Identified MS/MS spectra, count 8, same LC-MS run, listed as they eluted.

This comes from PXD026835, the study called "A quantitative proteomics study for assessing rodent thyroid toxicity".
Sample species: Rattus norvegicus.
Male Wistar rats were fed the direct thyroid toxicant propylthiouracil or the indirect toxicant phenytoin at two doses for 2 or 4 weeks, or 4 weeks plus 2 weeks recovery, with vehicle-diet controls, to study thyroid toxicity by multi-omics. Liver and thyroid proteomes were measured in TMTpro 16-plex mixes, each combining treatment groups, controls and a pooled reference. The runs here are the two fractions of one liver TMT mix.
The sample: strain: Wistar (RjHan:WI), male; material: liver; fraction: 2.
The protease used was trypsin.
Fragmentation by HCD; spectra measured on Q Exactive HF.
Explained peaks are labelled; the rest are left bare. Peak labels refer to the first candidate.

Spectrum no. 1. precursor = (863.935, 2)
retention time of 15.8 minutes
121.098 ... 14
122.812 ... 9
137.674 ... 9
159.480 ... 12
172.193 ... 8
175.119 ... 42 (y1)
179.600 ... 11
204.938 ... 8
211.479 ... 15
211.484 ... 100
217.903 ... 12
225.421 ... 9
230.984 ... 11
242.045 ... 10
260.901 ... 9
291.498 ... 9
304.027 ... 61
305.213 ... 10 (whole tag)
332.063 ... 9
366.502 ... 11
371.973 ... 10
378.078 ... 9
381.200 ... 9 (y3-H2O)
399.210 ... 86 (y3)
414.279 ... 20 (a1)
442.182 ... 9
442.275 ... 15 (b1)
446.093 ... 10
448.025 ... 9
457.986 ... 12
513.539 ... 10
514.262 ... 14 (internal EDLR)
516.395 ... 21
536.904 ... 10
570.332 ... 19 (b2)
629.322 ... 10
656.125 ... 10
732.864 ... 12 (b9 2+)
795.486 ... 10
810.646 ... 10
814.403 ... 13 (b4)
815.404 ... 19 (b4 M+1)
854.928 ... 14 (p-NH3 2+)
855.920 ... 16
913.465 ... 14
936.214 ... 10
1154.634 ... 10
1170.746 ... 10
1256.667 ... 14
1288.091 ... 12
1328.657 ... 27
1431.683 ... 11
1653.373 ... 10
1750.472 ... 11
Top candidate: [+304.2071]-HQEDLREDHSR at M+1, firm, 99%

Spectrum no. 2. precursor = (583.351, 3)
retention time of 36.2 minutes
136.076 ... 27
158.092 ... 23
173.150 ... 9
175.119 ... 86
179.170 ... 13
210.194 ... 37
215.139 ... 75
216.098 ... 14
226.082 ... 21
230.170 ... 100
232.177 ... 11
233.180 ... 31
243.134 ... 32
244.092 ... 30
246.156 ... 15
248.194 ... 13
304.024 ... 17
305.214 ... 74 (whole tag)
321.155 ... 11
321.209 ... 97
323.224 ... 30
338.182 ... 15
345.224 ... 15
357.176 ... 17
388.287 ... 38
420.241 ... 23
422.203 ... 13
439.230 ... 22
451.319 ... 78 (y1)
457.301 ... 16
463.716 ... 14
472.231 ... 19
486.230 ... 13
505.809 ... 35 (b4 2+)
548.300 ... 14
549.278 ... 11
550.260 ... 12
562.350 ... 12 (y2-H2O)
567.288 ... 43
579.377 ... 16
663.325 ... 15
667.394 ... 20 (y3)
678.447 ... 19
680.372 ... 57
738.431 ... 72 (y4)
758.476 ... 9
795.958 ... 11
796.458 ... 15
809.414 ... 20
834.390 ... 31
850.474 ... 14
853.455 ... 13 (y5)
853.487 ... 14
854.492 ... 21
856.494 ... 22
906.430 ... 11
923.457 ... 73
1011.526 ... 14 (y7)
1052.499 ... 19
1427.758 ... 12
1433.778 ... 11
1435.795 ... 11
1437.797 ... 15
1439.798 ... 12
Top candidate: [+304.2071]-K[+304.2071]GTN[+0.9840]ASEK[+304.2071], good, 85%

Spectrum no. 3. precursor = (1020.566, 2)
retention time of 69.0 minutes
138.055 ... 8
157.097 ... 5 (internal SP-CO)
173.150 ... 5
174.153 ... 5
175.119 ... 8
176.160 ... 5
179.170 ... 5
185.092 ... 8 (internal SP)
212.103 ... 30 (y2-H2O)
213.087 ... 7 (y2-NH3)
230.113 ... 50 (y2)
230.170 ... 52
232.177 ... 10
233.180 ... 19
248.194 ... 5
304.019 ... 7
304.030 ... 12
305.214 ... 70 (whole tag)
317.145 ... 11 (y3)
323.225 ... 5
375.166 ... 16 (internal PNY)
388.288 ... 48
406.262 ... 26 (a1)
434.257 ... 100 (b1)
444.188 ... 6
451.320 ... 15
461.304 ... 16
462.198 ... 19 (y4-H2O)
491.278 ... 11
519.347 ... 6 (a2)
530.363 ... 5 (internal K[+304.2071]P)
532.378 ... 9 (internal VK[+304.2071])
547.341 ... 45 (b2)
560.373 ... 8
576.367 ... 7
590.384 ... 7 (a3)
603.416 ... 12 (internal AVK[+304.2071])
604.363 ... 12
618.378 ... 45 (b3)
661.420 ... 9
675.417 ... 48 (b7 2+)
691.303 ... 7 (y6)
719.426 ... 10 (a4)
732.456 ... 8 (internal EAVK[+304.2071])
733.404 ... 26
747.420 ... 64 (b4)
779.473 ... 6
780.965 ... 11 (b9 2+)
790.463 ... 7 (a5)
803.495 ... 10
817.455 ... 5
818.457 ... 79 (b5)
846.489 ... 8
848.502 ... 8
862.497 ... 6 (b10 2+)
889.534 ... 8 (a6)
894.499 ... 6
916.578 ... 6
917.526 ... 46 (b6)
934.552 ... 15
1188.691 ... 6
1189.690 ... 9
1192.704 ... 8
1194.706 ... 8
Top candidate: [+304.2071]-ELAEAVK[+304.2071]PNYSPN, firm, 99%

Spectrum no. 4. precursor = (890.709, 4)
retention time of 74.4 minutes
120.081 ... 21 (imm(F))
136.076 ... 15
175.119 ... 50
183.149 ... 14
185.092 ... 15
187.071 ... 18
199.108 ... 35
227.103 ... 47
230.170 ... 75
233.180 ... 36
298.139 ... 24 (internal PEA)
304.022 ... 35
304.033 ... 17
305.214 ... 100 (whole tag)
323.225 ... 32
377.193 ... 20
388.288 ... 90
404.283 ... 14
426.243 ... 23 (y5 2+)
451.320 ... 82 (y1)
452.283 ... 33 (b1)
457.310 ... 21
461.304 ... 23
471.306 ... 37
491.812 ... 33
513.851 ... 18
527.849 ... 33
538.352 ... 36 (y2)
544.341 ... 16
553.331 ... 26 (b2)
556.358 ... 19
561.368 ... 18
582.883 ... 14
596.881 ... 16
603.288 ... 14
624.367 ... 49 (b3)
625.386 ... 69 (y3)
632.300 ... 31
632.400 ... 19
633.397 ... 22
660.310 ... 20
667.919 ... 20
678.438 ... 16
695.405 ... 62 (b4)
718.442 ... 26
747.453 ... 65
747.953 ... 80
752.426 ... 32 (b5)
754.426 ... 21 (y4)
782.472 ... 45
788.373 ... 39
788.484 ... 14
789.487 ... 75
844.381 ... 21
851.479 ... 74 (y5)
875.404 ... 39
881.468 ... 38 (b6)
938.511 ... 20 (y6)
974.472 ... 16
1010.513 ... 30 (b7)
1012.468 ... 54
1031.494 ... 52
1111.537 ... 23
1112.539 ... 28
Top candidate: [+304.2071]-FTAAGEEC[+57.0215]GNIQK[+304.2071]PEAC[+57.0215]FSPESSK[+304.2071] at M+3, good, 85%

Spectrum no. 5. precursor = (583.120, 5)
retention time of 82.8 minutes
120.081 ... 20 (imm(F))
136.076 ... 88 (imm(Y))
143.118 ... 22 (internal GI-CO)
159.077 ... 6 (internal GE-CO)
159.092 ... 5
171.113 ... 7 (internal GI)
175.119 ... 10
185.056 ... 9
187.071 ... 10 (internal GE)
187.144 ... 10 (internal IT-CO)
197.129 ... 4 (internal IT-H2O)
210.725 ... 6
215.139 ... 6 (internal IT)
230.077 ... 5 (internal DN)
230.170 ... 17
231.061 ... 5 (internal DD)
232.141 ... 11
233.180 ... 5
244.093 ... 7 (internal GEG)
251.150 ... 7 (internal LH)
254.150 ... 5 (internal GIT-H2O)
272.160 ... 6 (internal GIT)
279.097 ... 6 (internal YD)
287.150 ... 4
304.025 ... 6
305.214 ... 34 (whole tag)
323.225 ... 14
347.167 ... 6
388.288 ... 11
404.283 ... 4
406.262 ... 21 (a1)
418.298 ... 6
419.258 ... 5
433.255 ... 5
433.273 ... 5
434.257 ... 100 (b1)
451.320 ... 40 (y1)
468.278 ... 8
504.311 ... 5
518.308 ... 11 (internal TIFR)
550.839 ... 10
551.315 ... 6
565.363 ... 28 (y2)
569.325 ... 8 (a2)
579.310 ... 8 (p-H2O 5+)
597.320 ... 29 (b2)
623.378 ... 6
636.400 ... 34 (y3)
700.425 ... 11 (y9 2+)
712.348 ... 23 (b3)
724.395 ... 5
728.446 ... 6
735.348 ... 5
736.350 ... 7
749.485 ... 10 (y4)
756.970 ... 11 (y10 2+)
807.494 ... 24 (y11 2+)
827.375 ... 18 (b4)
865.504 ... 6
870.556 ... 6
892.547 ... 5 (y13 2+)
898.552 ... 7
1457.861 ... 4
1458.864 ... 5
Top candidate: [+304.2071]-EYDDNGEGITIFRPLHLANK[+304.2071] at M+1, firm, 98%

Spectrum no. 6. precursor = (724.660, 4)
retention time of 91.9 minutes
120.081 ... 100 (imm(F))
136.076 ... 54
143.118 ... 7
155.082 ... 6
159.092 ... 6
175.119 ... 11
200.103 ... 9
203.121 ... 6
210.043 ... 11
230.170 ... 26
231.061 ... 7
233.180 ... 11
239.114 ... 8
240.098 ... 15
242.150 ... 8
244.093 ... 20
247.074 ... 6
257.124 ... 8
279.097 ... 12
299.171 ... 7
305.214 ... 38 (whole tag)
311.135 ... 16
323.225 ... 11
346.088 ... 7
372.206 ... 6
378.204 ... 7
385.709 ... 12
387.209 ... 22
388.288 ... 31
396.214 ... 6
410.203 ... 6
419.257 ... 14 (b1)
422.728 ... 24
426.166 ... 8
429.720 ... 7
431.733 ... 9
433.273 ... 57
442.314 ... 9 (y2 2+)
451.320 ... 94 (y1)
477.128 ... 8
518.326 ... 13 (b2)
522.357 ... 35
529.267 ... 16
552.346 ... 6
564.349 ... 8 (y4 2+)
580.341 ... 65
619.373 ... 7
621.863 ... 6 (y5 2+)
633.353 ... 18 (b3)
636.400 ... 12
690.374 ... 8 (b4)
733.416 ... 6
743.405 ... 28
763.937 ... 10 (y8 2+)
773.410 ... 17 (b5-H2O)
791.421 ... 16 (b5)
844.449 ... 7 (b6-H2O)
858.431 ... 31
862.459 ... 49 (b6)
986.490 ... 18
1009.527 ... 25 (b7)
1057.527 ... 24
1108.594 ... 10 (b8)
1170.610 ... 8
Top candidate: [+304.2071]-NVDGTAFVIFGVQDEDK[+304.2071]K[+304.2071] at M+1, firm, 99%

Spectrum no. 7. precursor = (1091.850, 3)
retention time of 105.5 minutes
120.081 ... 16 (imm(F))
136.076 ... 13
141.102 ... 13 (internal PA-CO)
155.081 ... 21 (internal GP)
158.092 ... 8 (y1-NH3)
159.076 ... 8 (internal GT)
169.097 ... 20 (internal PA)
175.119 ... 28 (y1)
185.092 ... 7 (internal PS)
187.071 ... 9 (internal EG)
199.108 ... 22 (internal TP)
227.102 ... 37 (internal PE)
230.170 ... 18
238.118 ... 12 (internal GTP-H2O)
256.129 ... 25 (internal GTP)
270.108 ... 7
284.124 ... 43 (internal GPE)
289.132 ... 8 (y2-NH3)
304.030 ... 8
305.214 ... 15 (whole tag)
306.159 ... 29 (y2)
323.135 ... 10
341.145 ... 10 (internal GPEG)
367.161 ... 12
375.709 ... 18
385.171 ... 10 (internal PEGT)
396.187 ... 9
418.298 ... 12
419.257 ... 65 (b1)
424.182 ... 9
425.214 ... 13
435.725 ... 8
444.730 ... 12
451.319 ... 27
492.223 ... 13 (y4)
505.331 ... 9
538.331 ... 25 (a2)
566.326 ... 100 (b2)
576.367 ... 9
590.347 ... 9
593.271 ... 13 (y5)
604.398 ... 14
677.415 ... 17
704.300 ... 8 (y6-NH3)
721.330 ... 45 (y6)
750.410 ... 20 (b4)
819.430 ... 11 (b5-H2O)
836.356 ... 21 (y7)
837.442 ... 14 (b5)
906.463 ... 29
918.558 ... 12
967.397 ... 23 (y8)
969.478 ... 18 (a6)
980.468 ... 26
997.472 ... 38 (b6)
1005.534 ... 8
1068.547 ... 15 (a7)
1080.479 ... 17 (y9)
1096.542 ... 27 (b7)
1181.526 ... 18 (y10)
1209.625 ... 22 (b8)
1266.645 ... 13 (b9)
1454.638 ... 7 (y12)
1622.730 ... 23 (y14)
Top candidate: [+304.2071]-NFPSSC[+57.0215]VLGPEGTPASWTLMDQTGEMR at M+1, firm, 99%

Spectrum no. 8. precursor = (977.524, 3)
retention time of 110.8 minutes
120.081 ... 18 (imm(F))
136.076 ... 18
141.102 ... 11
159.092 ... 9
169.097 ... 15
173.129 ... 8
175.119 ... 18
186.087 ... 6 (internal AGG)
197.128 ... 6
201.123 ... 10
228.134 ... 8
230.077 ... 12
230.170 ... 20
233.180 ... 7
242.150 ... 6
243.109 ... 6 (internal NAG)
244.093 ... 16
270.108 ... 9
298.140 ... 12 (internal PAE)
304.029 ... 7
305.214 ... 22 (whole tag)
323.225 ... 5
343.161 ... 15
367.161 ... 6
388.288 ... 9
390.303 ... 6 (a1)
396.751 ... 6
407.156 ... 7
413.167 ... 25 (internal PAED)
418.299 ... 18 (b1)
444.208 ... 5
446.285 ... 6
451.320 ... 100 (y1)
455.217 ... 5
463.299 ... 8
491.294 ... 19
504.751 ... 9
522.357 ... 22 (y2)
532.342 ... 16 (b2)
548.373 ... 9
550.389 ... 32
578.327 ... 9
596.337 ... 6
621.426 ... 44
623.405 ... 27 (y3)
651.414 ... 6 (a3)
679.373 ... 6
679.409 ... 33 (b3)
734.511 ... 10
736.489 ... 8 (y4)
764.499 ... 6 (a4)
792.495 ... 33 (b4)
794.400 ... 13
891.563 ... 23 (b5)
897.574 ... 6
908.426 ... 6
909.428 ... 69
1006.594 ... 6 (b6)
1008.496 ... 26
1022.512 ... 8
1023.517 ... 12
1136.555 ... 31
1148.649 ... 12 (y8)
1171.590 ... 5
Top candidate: [+304.2071]-INFLVN[+0.9840]NAGGQFMAPAEDITAK[+304.2071], good, 95%